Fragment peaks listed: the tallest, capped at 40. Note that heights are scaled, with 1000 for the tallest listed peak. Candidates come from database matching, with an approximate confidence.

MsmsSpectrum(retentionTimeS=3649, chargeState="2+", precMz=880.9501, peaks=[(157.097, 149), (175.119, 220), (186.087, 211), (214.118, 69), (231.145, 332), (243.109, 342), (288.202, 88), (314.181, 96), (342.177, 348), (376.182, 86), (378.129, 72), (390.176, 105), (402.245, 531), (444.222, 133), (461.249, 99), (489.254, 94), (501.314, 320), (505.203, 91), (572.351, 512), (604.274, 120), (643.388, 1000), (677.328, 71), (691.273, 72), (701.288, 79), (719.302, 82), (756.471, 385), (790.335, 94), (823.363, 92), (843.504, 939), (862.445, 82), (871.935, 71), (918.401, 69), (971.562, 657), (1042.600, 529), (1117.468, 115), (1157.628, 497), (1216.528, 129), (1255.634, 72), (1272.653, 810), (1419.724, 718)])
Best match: VGGQFDDAQSIAAVNLR
Confidence: confident
Monoisotopic mass: 1759.8853 Da; Precursor mass error: +0.2 ppm; Matched intensity: 86%; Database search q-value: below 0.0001; Protein match: Acriflavin resistance protein (Pden_2655, A1B5E8); Protein's organism: Paracoccus denitrificans; Precursor neutral mass: 1759.886 Da; Stretches of unproven order: V1-G2
Fragment matches: 157.097: b2+, 175.119: y1+, 186.087: int GQ, 214.118: b3+, 243.109: int GGQ, 288.202: y2+, 314.181: a4+, 342.177: b4+, 378.129: int FDD, 390.176: int GGQF, 402.245: y3+, 501.314: y4+, 572.351: y5+, 604.274: b6+, 643.388: y6+, 701.288: b7-H2O+, 719.302: b7+, 756.471: y7+, 790.335: b8+, 843.504: y8+, 918.401: b9+, 971.562: y9+, 1042.600: y10+, 1157.628: y11+, 1255.634: y12-NH3+, 1272.653: y12+, 1419.724: y13+

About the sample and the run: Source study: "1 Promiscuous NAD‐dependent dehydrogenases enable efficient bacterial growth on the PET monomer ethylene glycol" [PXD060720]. Sample: Paracoccus denitrificans SD1. Sample conditions: material: cells. Digested with trypsin. Instrument = Orbitrap Exploris 480; fragmentation = HCD.